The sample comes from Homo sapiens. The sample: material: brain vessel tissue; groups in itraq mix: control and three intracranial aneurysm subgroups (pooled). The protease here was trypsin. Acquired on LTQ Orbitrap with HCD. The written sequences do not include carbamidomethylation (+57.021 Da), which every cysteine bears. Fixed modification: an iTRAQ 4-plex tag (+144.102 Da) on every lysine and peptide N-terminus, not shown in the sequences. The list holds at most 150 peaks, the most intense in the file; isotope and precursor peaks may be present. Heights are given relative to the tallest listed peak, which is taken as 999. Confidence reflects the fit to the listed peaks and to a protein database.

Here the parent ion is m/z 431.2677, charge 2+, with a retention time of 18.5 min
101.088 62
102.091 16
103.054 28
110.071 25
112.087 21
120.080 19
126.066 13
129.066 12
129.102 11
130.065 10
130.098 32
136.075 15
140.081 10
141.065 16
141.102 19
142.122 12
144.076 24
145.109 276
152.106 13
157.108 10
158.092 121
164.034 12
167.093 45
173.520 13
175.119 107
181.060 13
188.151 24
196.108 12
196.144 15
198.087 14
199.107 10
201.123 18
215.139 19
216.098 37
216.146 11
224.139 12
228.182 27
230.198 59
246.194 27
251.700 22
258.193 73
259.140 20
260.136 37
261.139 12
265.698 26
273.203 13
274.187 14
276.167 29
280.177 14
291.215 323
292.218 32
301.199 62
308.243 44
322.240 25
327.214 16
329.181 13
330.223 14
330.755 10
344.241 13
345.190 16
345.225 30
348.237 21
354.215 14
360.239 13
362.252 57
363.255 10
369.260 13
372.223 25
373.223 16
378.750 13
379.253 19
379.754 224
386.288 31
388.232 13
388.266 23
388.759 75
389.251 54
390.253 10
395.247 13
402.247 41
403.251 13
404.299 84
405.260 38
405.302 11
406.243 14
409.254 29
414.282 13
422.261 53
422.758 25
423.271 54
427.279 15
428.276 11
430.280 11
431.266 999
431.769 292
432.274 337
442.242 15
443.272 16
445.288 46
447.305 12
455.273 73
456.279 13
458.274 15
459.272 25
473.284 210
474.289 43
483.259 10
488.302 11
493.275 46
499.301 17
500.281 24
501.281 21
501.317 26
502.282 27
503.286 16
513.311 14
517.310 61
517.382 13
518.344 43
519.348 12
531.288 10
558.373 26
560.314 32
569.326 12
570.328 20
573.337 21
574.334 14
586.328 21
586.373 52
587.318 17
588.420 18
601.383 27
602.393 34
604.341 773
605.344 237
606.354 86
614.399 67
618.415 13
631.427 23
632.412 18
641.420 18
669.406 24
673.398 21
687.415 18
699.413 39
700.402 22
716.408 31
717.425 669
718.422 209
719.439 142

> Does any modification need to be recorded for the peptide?
Negative.

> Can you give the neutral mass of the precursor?
Result 860.521 Da; calc: (m/z − 1.00728) × 2.

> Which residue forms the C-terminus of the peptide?
It is arginine (R).

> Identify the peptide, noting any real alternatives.
  LSGATIR, 98%

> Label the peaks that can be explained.
175.119 y1
389.251 y3
517.310 y5
604.341 y6
258.193 b1
345.225 b2
402.247 b3
473.284 b4
574.334 b5
687.415 b6
157.108 y1-H2O
158.092 y1-NH3
372.223 y3-NH3
499.301 y5-H2O
500.281 y5-NH3
586.328 y6-H2O
587.318 y6-NH3
327.214 b2-H2O
455.273 b4-H2O
669.406 b6-H2O
230.198 a1
445.288 a4
422.261 p-H2O²⁺
431.266 p²⁺
198.087 internal SGA-H2O
216.098 internal SGA
112.087 immonium R-NH3
145.109 intact tag
390.253 y3+i
403.251 b3+i
431.769 p²⁺+i
456.279 b4-H2O+i
474.289 b4+i
605.344 y6+i

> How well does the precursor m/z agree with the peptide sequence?
Compared with the calculated m/z (431.2674), the error amounts to +0.8 ppm.

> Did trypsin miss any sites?
No, none.